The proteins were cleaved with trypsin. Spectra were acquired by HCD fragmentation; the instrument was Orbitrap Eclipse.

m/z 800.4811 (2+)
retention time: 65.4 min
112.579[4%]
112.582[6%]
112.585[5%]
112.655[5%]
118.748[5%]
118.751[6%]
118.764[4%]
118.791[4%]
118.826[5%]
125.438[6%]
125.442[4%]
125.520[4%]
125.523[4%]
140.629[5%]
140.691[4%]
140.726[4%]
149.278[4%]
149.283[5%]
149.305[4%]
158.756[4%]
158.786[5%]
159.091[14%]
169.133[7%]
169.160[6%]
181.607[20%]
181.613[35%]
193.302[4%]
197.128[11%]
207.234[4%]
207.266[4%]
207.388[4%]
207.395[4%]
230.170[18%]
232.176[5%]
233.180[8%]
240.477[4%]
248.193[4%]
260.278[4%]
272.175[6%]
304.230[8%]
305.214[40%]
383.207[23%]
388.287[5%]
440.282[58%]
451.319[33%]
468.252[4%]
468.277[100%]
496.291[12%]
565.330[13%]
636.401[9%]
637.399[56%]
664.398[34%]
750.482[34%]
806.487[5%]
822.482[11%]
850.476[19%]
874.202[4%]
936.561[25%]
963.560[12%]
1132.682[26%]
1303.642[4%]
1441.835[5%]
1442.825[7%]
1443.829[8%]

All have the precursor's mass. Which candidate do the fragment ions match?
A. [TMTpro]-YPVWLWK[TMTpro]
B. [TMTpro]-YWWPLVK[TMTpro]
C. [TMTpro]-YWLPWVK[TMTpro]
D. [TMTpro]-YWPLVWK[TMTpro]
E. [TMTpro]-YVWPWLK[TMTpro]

A fits best.

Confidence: near certain, 99%
Assigned peaks:
159.091: imm W
169.133: int(PV-CO)
197.128: int(PV)
305.214: tag ion
383.207: int(PVW)
440.282: a1
451.319: y1
468.277: b1
496.291: int(PVWL)
565.330: b2
636.401: a3
637.399: y2
664.398: b3
750.482: y3
822.482: a4
850.476: b4
936.561: y4
963.560: b5
1132.682: y6